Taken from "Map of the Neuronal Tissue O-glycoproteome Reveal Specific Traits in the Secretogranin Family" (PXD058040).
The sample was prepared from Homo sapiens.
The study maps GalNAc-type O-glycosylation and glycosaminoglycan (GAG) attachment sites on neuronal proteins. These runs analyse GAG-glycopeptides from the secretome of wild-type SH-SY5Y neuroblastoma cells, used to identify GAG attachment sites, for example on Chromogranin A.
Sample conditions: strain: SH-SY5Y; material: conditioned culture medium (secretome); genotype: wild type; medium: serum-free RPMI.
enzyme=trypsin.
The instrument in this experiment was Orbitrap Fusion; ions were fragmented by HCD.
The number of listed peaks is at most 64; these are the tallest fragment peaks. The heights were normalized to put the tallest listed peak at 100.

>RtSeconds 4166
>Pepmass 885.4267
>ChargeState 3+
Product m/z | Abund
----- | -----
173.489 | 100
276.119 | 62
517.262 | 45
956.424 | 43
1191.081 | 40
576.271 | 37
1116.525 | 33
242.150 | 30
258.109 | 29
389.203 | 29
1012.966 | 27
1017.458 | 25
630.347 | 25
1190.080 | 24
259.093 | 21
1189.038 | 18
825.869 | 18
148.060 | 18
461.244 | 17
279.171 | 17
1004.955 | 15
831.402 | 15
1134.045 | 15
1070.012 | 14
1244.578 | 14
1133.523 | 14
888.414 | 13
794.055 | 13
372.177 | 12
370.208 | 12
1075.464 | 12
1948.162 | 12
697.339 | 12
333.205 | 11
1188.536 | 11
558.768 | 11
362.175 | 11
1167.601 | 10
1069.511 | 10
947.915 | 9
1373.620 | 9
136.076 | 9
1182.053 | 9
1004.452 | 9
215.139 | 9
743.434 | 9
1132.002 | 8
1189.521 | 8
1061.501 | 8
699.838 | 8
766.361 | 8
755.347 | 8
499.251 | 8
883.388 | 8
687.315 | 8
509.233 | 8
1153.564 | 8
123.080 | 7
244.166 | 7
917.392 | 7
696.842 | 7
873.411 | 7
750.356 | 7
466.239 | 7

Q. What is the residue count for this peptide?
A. Peptide length = 22 residues.

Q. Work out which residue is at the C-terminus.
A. Glutamate (E).

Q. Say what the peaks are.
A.
imm. Y: 136.08
y1: 148.06
b2: 215.14
internal LQ: 242.15
y2-H2O: 258.11
y2-NH3: 259.09
y2: 276.12
b3: 362.18
internal QLQ: 370.21
y3-NH3: 372.18
y3: 389.20
b4: 461.24
y4-H2O: 499.25
y4: 517.26
b5: 576.27
y5: 630.35
y6: 743.43
b8: 888.41
b9: 1017.46
b10: 1116.53
y9: 1167.60
b11: 1244.58
b12: 1373.62

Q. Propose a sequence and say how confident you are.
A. TLM(+15.99)VDPSQEVQENYNFLLQLQE
Confidence: high, 99%

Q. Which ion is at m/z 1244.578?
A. Assignment for m/z 1244.578: b11, i.e. the first 11 residues (TLMVDPSQEVQ), charge 1+.